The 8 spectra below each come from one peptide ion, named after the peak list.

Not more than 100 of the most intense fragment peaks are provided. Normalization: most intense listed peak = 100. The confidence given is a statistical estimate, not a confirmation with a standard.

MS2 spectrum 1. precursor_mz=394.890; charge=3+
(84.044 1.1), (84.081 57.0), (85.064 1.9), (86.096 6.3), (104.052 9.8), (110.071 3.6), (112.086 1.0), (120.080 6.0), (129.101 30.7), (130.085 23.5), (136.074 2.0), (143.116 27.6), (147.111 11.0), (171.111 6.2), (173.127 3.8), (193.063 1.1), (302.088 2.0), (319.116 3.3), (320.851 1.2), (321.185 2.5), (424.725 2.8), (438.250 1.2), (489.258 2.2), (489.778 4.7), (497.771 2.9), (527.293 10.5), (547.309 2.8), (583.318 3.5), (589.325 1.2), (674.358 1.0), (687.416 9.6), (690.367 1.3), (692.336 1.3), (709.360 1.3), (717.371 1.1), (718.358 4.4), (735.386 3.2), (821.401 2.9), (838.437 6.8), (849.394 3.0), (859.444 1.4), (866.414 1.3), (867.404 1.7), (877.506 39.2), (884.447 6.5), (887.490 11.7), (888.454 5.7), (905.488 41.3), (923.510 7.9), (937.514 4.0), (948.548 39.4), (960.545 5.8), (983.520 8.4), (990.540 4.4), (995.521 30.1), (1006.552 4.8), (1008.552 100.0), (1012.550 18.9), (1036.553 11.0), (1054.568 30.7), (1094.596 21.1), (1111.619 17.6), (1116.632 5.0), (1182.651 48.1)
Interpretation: AVFRGRMSMK
Confidence: secure, 99%
Modified residues: none | Intensity explained: 73% | Backbone bonds with an ion: 6 of 9
Peak assignments: 147.111 y1 | 709.360 y6 | 1012.550 y8 | 1111.619 y9 | 171.111 b2 | 687.416 b6 | 905.488 b8 | 1036.553 b9 | 129.101 y1-H2O | 130.085 y1-NH3 | 692.336 y6-NH3 | 424.725 y7-NH3++ | 995.521 y8-NH3 | 497.771 y8-H2O++ | 1094.596 y9-NH3 | 547.309 y9-H2O++ | 887.490 b8-H2O | 888.454 b8-NH3 | 143.116 a2 | 877.506 a8 | 1008.552 a9 | 1182.651 parent | 84.081 immonium K-NH3 | 104.052 immonium M | 112.086 immonium R-NH3 | 120.080 immonium F

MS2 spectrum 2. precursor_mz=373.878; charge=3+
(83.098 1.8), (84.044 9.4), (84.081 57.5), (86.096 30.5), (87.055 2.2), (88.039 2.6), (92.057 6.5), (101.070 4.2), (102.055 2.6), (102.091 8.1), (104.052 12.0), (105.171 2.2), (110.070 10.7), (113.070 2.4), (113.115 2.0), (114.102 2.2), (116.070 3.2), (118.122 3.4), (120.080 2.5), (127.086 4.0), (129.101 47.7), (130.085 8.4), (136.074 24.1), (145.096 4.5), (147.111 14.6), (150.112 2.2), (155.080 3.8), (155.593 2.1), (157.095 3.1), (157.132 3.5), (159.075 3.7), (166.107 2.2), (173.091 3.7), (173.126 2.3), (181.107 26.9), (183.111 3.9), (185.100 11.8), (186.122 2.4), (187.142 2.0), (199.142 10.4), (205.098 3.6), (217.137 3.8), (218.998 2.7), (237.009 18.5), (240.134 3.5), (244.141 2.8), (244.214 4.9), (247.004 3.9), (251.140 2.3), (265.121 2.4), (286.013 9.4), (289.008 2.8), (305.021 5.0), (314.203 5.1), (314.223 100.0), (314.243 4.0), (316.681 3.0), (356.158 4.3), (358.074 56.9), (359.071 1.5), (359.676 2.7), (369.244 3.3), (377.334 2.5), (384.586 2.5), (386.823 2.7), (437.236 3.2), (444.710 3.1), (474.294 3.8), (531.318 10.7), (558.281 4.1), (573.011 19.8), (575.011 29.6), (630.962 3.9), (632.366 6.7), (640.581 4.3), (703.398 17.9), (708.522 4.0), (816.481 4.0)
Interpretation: ATMLATGGNRK
Confidence: secure, 99%
Modified residues: none | Intensity explained: 32% | Backbone bonds with an ion: 7 of 10 | Protein: Growth hormone-inducible transmembrane protein (GHITM, Q9H3K2) | Species: Homo sapiens
Peak assignments: 147.111 y1 | 474.294 y4 | 531.318 y5 | 632.366 y6 | 316.681 y6++ | 703.398 y7 | 816.481 y8 | 173.091 b2 | 129.101 y1-H2O | 130.085 y1-NH3 | 155.080 b2-H2O | 145.096 a2 | 84.081 immonium K-NH3 | 86.096 immonium L/I | 87.055 immonium N | 104.052 immonium M

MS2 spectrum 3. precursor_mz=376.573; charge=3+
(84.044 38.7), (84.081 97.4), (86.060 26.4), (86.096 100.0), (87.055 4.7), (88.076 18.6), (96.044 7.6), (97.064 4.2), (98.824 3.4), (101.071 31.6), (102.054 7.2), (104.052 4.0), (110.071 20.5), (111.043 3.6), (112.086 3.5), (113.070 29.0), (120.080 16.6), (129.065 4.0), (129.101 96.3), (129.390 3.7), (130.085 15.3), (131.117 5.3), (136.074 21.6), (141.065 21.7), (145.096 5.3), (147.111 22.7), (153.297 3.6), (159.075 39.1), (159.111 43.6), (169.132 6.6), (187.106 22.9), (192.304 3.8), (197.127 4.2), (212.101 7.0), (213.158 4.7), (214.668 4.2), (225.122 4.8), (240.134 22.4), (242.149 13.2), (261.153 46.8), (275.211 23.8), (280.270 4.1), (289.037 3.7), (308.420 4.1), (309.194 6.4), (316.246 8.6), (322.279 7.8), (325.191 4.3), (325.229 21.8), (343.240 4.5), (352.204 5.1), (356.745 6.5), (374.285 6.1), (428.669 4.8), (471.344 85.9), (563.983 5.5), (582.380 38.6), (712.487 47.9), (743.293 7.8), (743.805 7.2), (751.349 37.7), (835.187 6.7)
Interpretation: GTASVLQPVKK
Confidence: secure, 99%
Modified residues: none | Intensity explained: 59% | Backbone bonds with an ion: 6 of 10 | Protein: Transcriptional regulator QRICH1 (QRICH1, Q2TAL8) | Species: Homo sapiens
Peak assignments: 147.111 y1 | 275.211 y2 | 374.285 y3 | 471.344 y4 | 712.487 y6 | 356.745 y6++ | 159.075 b2 | 129.101 y1-H2O | 130.085 y1-NH3 | 582.380 y5-NH3 | 141.065 b2-H2O | 212.101 b3-H2O | 325.191 int. QPV | 325.229 int. PVK | 84.044 immonium Q-NH3 | 84.081 immonium K-NH3 | 86.096 immonium L/I | 101.071 immonium Q

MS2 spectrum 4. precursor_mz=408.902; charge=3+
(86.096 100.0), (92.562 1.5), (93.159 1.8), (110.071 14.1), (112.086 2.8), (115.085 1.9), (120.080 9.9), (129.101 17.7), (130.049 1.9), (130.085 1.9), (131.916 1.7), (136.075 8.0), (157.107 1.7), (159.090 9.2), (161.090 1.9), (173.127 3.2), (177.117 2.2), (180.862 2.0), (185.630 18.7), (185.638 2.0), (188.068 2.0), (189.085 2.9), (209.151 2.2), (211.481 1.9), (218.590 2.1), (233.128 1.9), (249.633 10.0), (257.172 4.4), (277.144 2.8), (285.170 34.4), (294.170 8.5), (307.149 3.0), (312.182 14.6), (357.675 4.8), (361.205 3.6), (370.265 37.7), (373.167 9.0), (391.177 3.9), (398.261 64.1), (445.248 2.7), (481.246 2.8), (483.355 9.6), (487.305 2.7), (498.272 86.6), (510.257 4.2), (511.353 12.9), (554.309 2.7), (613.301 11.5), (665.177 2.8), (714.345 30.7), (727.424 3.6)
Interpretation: RQIITDHRW
Confidence: secure, 99%
Modified residues: none | Intensity explained: 78% | Backbone bonds with an ion: 6 of 8 | Protein: Translation initiation factor eIF2B subunit beta (EIF2B2, P49770) | Species: Homo sapiens
Peak assignments: 361.205 y2 | 498.272 y3 | 249.633 y3++ | 613.301 y4 | 307.149 y4++ | 714.345 y5 | 357.675 y5++ | 285.170 b2 | 398.261 b3 | 511.353 b4 | 727.424 b6 | 481.246 y3-NH3 | 257.172 a2 | 370.265 a3 | 483.355 a4 | 294.170 int. HR | 510.257 int. TDHR | 86.096 immonium L/I | 110.071 immonium H | 112.086 immonium R-NH3 | 159.090 immonium W

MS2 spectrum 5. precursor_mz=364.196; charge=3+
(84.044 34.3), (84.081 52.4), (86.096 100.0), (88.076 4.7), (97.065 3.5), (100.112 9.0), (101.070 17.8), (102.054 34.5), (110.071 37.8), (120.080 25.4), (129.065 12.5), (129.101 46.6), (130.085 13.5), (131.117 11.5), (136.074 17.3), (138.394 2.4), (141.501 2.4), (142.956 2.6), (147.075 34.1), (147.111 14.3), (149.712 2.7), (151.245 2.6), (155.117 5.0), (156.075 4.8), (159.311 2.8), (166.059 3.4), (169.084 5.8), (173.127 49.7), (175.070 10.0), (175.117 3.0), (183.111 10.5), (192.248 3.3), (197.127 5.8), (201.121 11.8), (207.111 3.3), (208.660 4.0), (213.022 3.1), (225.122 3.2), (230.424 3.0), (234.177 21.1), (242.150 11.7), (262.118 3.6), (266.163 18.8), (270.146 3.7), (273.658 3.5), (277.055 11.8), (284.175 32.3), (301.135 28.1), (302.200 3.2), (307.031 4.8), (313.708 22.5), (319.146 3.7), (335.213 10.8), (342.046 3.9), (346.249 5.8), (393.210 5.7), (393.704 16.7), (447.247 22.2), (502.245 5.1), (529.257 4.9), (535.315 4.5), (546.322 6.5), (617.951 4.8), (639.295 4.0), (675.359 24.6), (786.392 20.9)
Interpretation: SSLQEVYHK
Confidence: secure, 99%
Modified residues: none | Intensity explained: 67% | Backbone bonds with an ion: 7 of 8 | Protein: Proteasome subunit alpha type-5 (PSMA5, P28066) | Species: Homo sapiens
Peak assignments: 147.111 y1 | 284.175 y2 | 447.247 y3 | 546.322 y4 | 273.658 y4++ | 675.359 y5 | 502.245 y8++ | 175.070 b2 | 129.101 y1-H2O | 130.085 y1-NH3 | 266.163 y2-H2O | 529.257 y4-NH3 | 786.392 y6-NH3 | 393.210 y6-H2O++ | 393.704 y6-NH3++ | 270.146 b3-H2O | 147.075 a2 | 242.150 int. LQ | 301.135 int. YH | 84.044 immonium E-H2O | 84.081 immonium K-NH3 | 86.096 immonium L/I | 101.070 immonium Q | 102.054 immonium E | 110.071 immonium H | 136.074 immonium Y

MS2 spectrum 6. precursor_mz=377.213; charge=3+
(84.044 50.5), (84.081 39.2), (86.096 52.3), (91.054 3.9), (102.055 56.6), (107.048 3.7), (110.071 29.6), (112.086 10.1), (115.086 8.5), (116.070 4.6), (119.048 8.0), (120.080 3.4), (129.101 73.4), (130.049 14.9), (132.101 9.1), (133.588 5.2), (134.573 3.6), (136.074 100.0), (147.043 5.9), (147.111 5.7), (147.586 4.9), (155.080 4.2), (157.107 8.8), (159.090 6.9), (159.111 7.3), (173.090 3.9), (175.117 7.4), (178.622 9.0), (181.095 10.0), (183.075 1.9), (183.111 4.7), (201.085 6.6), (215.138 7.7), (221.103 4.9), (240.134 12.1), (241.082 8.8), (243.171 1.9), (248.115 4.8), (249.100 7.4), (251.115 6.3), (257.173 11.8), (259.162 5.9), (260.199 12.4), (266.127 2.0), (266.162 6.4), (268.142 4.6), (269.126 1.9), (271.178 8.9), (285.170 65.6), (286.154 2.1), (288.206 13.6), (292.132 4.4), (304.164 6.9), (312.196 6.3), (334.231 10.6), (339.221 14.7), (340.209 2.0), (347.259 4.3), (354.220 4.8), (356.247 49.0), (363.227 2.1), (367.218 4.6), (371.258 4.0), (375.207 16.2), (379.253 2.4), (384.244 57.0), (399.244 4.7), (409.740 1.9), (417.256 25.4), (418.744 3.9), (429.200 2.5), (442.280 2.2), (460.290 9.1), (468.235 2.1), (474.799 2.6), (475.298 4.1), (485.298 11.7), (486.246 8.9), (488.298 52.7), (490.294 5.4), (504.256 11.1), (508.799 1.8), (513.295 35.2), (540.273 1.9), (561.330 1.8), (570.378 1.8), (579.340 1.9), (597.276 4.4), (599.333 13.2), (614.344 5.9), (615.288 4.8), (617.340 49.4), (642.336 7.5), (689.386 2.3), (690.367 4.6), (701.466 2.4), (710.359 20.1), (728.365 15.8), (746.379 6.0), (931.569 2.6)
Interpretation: RQVEEAERL
Confidence: secure, 99%
Modified residues: none | Intensity explained: 49% | Backbone bonds with an ion: 7 of 8 | Protein: Plectin (PLEC, Q15149) | Species: Homo sapiens
Peak assignments: 132.101 y1 | 288.206 y2 | 417.256 y3 | 488.298 y4 | 617.340 y5 | 746.379 y6 | 285.170 b2 | 384.244 b3 | 513.295 b4 | 642.336 b5 | 271.178 y2-NH3 | 399.244 y3-H2O | 599.333 y5-H2O | 728.365 y6-H2O | 268.142 b2-NH3 | 134.573 b2-NH3++ | 367.218 b3-NH3 | 257.173 a2 | 356.247 a3 | 485.298 a4 | 614.344 a5 | 486.246 int. EAER | 84.044 immonium E-H2O | 86.096 immonium L/I | 102.055 immonium E

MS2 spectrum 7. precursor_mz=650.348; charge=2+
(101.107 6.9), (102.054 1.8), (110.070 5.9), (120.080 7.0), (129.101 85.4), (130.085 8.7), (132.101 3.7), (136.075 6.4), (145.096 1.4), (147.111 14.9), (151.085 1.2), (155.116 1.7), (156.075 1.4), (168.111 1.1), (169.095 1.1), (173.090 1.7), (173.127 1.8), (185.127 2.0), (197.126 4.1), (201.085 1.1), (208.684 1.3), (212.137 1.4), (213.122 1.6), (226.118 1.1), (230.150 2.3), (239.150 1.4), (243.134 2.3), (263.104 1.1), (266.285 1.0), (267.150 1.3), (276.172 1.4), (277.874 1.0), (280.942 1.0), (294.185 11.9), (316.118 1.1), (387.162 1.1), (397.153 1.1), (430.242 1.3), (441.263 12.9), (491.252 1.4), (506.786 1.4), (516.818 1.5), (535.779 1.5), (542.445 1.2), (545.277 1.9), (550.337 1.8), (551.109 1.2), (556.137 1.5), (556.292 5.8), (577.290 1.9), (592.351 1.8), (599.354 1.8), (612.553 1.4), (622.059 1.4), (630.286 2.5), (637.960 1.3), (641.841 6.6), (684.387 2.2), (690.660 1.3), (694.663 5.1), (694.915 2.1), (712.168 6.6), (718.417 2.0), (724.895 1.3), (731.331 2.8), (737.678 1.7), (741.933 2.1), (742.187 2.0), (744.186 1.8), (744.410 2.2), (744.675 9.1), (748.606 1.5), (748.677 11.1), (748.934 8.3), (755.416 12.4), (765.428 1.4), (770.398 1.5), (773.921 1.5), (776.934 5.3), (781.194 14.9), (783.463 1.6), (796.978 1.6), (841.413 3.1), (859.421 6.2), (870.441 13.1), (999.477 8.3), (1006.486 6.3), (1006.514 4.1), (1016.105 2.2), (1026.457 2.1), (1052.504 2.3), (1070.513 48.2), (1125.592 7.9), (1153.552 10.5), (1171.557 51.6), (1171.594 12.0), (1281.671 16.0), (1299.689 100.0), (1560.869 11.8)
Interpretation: KTAEDAKDFFK
Confidence: secure, 99%
Modified residues: none | Intensity explained: 53% | Backbone bonds with an ion: 10 of 10 | Protein: Prefoldin subunit 5 (PFDN5, Q99471) | Species: Homo sapiens
Peak assignments: 147.111 y1 | 294.185 y2 | 441.263 y3 | 556.292 y4 | 684.387 y5 | 755.416 y6 | 870.441 y7 | 999.477 y8 | 1070.513 y9 | 535.779 y9++ | 1171.557 y10 | 230.150 b2 | 430.242 b4 | 545.277 b5 | 744.410 b7 | 859.421 b8 | 1006.486 b9 | 1153.552 b10 | 577.290 b10++ | 129.101 y1-H2O | 130.085 y1-NH3 | 276.172 y2-H2O | 491.252 y8-H2O++ | 1052.504 y9-H2O | 212.137 b2-H2O | 213.122 b2-NH3 | 841.413 b8-H2O | 101.107 a1 | 641.841 parent-NH3++ | 316.118 int. AED | 102.054 immonium E | 120.080 immonium F

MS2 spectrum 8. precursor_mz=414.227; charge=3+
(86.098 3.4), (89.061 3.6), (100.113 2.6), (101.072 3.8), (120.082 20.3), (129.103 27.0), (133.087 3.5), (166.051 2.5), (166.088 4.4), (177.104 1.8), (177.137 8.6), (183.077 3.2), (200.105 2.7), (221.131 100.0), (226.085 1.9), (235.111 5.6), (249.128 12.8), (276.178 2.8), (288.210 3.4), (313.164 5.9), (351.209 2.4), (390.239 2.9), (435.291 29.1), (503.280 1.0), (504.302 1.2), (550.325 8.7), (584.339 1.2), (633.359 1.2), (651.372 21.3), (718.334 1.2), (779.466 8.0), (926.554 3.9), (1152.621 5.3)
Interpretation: AQDFKTDLRF
Confidence: probable, 90%
Modified residues: none | Intensity explained: 38% | Backbone bonds with an ion: 7 of 9
Peak assignments: 166.088 y1 | 435.291 y3 | 550.325 y4 | 651.372 y5 | 779.466 y6 | 390.239 y6++ | 926.554 y7 | 200.105 b2 | 633.359 y5-H2O | 1152.621 y9-NH3 | 183.077 b2-NH3 | 86.098 immonium L/I | 101.072 immonium Q | 120.082 immonium F

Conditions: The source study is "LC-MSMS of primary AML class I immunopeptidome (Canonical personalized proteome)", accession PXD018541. This one is from Homo sapiens. The experiment did not involve protease digestion of the sample. The mass spectrometer was Q Exactive HF.